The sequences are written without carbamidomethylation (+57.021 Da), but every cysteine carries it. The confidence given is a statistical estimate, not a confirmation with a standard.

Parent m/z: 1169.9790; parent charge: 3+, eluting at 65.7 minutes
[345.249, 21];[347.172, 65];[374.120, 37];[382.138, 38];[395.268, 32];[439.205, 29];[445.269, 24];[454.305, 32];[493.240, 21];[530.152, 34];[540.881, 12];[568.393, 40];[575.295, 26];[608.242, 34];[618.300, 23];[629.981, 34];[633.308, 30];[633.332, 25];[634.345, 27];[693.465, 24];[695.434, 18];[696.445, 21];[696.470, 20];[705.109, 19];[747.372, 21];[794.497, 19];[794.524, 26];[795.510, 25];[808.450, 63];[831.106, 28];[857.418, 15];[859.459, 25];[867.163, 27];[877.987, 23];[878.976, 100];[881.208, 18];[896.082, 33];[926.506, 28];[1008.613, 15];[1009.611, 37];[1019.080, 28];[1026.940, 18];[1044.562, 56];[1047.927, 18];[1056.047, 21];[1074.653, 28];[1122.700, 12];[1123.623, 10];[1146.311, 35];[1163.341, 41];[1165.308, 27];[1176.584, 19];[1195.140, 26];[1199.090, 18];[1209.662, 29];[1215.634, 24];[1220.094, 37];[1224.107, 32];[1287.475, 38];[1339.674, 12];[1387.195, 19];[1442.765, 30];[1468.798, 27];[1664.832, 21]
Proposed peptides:
- LVQIIGAVVDIEFDGALPAILNAVETVNTATGQR (prob. 75%)
- LQVLLDQQQQGFNDGVVGRTLPVLFEKPGRR (prob. 5%)
Different peptides fit this precursor.
Observed mass: 3506.915 Da
Labelled peaks, taking the likeliest candidate:
[345.249, 21] (unknown);[347.172, 65] (unknown);[374.120, 37] (unknown);[382.138, 38] (unknown);[395.268, 32] (unknown);[439.205, 29] (unknown);[445.269, 24] (unknown);[454.305, 32] (b4);[493.240, 21] (unknown);[530.152, 34] (unknown);[540.881, 12] (unknown);[568.393, 40] (unknown);[575.295, 26] (unknown);[608.242, 34] (unknown);[618.300, 23] (unknown);[629.981, 34] (unknown);[633.308, 30] (unknown);[633.332, 25] (y6);[634.345, 27] (unknown);[693.465, 24] (unknown);[695.434, 18] (b7);[696.445, 21] (unknown);[696.470, 20] (unknown);[705.109, 19] (unknown);[747.372, 21] (y7);[794.497, 19] (unknown);[794.524, 26] (b8);[795.510, 25] (unknown);[808.450, 63] (unknown);[831.106, 28] (unknown);[857.418, 15] (unknown);[859.459, 25] (unknown);[867.163, 27] (unknown);[877.987, 23] (y17++);[878.976, 100] (unknown);[881.208, 18] (unknown);[896.082, 33] (unknown);[926.506, 28] (unknown);[1008.613, 15] (b10);[1009.611, 37] (unknown);[1019.080, 28] (unknown);[1026.940, 18] (unknown);[1044.562, 56] (unknown);[1047.927, 18] (unknown);[1056.047, 21] (y21++);[1074.653, 28] (unknown);[1122.700, 12] (unknown);[1123.623, 10] (unknown);[1146.311, 35] (unknown);[1163.341, 41] (unknown);[1165.308, 27] (unknown);[1176.584, 19] (unknown);[1195.140, 26] (unknown);[1199.090, 18] (unknown);[1209.662, 29] (unknown);[1215.634, 24] (unknown);[1220.094, 37] (unknown);[1224.107, 32] (unknown);[1287.475, 38] (unknown);[1339.674, 12] (unknown);[1387.195, 19] (unknown);[1442.765, 30] (y28++);[1468.798, 27] (unknown);[1664.832, 21] (unknown)

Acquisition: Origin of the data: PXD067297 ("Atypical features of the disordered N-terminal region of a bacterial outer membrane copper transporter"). The material is from Caulobacter vibrioides NA1000. The proteins had been digested by trypsin. Instrument of acquisition: timsTOF Pro.